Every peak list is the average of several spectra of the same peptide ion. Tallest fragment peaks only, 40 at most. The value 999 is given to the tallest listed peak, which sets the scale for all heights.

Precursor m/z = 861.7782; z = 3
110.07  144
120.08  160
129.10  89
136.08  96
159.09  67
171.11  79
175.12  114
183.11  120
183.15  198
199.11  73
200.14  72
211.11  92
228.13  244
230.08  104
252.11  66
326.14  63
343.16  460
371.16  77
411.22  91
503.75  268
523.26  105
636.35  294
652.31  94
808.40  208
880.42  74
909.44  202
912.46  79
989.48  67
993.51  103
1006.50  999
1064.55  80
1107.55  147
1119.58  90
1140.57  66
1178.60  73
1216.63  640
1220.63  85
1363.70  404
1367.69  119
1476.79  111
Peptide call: INDLDTALNHIFPLPTGDIFSNR (firm, 99%)
Calculated monoisotopic mass: 2582.3129 Da
Matched intensity: 84%
Bond coverage: 13 of 22
Source protein: Cyclic di-GMP binding protein BcsE (bcsE, P37657)
Protein positions: 436-458
Protein's organism: Escherichia coli
Fragment assignments: immonium H at 110.07, immonium F at 120.08, int. PT-CO at 171.11, y1 at 175.12, int. PT at 199.11, a2 at 200.14, b2-NH3 at 211.11, b2 at 228.13, int. ND at 230.08, int. NH at 252.11, b3-NH3 at 326.14, b3 at 343.16, int. PTGD at 371.16, y9++ at 503.75, y4 at 523.26, y5 at 636.35, y7 at 808.40, y8 at 909.44, y9-NH3 at 989.48, y9 at 1006.50, y19++ at 1064.55, b10 at 1107.55, y10 at 1119.58, y21++ at 1178.60, y11 at 1216.63, b11 at 1220.63, y12 at 1363.70, b12 at 1367.69, y13 at 1476.79

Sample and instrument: Sample source (organism): Escherichia coli. The peptide ions were fragmented by HCD.